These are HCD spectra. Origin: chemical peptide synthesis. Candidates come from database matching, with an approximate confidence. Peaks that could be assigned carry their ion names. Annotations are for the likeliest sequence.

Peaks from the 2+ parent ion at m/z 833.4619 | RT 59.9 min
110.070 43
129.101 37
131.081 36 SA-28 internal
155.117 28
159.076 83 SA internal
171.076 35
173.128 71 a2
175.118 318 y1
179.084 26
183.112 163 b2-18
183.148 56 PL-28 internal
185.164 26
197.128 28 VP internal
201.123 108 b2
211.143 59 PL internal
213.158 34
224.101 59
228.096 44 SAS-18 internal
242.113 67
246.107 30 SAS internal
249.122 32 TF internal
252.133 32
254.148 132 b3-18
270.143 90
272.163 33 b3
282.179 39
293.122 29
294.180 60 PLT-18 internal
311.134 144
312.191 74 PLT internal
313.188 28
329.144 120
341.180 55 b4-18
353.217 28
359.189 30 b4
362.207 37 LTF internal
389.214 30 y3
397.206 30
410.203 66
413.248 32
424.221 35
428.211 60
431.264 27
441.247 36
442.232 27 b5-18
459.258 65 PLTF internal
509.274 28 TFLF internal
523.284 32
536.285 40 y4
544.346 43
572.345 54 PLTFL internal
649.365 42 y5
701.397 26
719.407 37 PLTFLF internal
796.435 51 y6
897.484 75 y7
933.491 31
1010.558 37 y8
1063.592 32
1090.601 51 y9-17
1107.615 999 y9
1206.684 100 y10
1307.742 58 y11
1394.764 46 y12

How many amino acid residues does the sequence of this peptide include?
15 residues in total.

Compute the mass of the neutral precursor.
Computed: 1664.909 Da. Method: (m/z − 1.00728) × 2.

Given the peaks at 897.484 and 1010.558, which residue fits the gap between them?
The distance between the peaks is 113.074, which fits the residue mass of leucine or isoleucine (L/I), 113.084.

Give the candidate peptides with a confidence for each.
1. LSASTVPLTFLFVDR (confidence 0.99)

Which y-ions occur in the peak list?
y1, y3, y4, y5, y6, y7, y8, y9, y10, y11 and y12.